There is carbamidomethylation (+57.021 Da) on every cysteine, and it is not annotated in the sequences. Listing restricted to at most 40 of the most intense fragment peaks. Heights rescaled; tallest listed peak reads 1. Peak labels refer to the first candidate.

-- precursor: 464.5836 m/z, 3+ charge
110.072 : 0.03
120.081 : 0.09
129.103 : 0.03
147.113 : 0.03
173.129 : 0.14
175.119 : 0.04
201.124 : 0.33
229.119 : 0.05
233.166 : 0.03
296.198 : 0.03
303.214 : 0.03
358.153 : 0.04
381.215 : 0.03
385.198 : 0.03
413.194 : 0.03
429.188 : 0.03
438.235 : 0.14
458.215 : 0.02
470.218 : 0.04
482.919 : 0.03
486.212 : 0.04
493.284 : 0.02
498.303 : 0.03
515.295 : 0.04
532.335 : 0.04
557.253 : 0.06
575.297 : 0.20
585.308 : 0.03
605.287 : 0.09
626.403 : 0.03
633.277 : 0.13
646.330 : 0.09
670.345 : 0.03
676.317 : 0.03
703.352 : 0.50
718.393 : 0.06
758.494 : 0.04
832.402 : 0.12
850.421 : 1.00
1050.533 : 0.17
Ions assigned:
- 147.113: y1 +K
- 381.215: y3 +YA
- 438.235: y4 +G
- 575.297: y5 +H
- 646.330: y6 +A
- 703.352: y7 +G
- 850.421: y8 +F
- 1050.533: y10 +SI
- 229.119: b2 +DL
- 129.103: y1-H2O
- 201.124: a2
- 358.153: int HGY
- 413.194: int FGAH
- 429.188: int AHGY
- 110.072: imm H
- 120.081: imm F
Rank 1: DLISIFGAHGYAK (0.99)
PTMs: none
Formula: C65H98N16O18
Theoretical neutral mass: 1390.7245 Da
Precursor mass error: +3.2 ppm
Share of listed intensity explained: 70%
Backbone bonds with an ion: 9 of 12
From protein: Uncharacterized protein (BN1205_030470, B9PZS1)

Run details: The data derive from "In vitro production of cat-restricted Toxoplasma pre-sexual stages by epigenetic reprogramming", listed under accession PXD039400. Species in the dataset: Homo sapiens and Toxoplasma gondii RH. The sample: strain: RH AP2XII-1 mAID / AP2XI-2 mAID; material: infected human foreskin fibroblast cells; genotype: AP2XII-1 and AP2XI-2 conditional double knockdown (auxin-inducible degron); treatment: indole-3-acetic acid (AP2 depletion); time: 48 h; medium: DMEM with 10% fetal bovine serum. Proteins were digested with trypsin. The instrument in this experiment was Q Exactive HF.